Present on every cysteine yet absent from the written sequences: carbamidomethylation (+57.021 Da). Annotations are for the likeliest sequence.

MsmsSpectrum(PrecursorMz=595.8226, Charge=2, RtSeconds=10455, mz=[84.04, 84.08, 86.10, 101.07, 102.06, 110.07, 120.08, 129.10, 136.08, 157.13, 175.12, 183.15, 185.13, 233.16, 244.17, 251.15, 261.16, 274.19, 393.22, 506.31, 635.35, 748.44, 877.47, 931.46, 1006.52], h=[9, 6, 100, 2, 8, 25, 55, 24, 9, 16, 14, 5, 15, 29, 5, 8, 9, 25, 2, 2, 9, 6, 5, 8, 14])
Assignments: Imm-E-H2O = 84.04, Imm-L/I = 86.10, Imm-E = 102.06, Imm-F = 120.08, a2 = 157.13, y1 = 175.12, b2 = 185.13, internal LF-CO = 233.16, internal LF = 261.16, y3 = 393.22, y4 = 506.31, y5 = 635.35, y6 = 748.44, y7 = 877.47, y8 = 1006.52
What it could be:
1. LAEELELFAR, near certain
Chemical formula: C54H87N13O17 | Theoretical neutral mass: 1189.6343 Da | Intensity explained: 71% | Bonds covered: 7 of 9 | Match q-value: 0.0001 | Neutral mass: 1189.631 Da

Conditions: Sampled organism(s): Pseudomonas putida KT2440. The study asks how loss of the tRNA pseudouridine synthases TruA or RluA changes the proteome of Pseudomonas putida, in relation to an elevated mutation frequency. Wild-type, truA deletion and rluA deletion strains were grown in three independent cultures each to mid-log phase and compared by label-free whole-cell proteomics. Recorded for this sample: strain: PaW85 (KT2440 isogenic); material: whole cells; genotype: wild type; medium: M9 glucose + casamino acids; time: mid-log phase. The sample was digested using trypsin. Run on LTQ Orbitrap XL.